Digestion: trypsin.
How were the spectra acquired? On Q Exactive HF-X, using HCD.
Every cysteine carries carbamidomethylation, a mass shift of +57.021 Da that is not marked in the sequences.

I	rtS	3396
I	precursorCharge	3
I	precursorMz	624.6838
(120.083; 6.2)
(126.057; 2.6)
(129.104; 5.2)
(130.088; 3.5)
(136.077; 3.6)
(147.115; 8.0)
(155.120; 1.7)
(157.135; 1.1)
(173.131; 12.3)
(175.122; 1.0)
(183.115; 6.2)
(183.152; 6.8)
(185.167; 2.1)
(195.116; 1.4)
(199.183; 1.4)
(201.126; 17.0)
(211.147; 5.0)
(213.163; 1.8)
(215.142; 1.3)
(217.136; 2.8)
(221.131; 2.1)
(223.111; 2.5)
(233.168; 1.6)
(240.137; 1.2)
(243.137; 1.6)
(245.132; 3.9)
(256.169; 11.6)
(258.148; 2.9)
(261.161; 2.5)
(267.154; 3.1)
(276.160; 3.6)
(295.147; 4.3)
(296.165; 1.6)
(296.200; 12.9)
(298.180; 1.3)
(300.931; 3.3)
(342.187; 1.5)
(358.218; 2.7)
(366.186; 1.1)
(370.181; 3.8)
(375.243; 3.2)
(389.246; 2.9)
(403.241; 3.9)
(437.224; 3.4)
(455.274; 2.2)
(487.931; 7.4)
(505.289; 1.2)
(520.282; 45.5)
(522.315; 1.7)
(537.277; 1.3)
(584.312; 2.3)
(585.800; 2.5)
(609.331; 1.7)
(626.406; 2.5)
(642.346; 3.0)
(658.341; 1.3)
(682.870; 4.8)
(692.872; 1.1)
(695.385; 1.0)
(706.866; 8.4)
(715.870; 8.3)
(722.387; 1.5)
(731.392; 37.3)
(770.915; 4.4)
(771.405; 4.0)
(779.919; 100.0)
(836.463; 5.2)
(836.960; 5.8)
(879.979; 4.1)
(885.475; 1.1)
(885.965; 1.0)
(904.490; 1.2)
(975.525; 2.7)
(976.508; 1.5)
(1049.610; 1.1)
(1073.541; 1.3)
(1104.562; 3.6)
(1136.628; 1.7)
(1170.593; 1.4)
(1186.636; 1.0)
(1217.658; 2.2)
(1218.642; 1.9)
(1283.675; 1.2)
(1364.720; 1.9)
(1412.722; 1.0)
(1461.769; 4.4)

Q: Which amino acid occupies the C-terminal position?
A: Lysine (K).

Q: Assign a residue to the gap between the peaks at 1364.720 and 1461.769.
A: It works out to 97.049, which fits proline (P) (residue mass 97.053).

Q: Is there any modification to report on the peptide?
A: Modifications to report: none.

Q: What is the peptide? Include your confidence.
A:
* LSLPPFLEAERTEIEK [99%]

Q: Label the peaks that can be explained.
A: 147.115 -> y1 +K, 276.160 -> y2 +E, 389.246 -> y3 +I, 904.490 -> y7, 975.525 -> y8 +A, 1104.562 -> y9 +E, 1217.658 -> y10 +L, 609.331 -> y10^2, 1364.720 -> y11 +F, 682.870 -> y11^2, 1461.769 -> y12 +P, 731.392 -> y12^2, 779.919 -> y13^2 +P, 520.282 -> y13^3, 836.463 -> y14^2 +L, 879.979 -> y15^2 +S, 201.126 -> b2 +LS, 129.104 -> y1-18, 130.088 -> y1-17, 258.148 -> y2-18, 722.387 -> y12-18^2, 770.915 -> y13-18^2, 771.405 -> y13-17^2, 183.115 -> b2-18, 296.200 -> b3-18, 173.131 -> a2, 183.152 -> LP-28 internal, 195.116 -> PP internal, 211.147 -> LP internal, 215.142 -> LE-28 internal, 217.136 -> PF-28 internal, 233.168 -> FL-28 internal, 243.137 -> LE internal, 245.132 -> PF internal, 261.161 -> FL internal, 298.180 -> SLP internal, 342.187 -> PPF internal, 358.218 -> PFL internal, 455.274 -> LPPF internal, 120.083 -> immonium F, 836.960 -> y14^2 13C